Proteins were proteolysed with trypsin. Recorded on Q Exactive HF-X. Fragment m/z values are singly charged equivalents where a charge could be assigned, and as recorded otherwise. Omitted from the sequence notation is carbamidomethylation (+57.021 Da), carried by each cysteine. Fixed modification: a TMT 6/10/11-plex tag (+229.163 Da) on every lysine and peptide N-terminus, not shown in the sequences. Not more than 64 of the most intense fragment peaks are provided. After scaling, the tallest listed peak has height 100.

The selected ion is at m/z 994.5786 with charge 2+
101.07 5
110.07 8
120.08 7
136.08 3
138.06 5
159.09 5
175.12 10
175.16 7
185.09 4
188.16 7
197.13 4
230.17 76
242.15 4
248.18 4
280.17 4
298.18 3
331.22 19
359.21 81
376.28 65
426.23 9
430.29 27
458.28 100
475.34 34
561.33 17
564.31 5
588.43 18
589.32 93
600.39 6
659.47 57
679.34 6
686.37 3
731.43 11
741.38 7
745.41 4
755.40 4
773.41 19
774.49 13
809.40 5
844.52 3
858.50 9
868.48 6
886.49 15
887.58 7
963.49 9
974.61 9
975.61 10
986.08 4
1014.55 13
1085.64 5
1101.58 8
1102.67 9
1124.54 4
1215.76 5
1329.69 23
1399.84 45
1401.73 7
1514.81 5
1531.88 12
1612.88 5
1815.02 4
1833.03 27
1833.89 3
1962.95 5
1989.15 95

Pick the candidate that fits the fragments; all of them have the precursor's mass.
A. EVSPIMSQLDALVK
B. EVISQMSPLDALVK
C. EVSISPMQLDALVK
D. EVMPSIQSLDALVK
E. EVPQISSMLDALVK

The answer is D. b and y ions matched: 13 for A, 11 for B, 11 for C, 20 for D and 11 for E.

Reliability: 0.99
Annotated peaks:
  458.28 b2
  589.32 b3
  359.21 b1
  230.17 whole tag
  376.28 y1
  659.47 y4
  1399.84 y11
  475.34 y2
  430.29 a2
  1329.69 b10
  773.41 b5
  331.22 a1
  588.43 y3
  561.33 a3
  886.49 b6
  774.49 y5
  1014.55 b7
  975.61 y7 13C
  1102.67 y8
  974.61 y7
  426.23 int(PSIQ)
  858.50 a6
  1101.58 b8
  887.58 y6
  868.48 b6-H2O
  101.07 immonium Q
  1612.88 b13
  1085.64 y8-NH3
  1215.76 y9
  280.17 int(PSI-H2O)
  185.09 int(PS)
  745.41 a5
  242.15 int(IQ)
  755.40 b5-H2O
  686.37 b4
  298.18 int(PSI)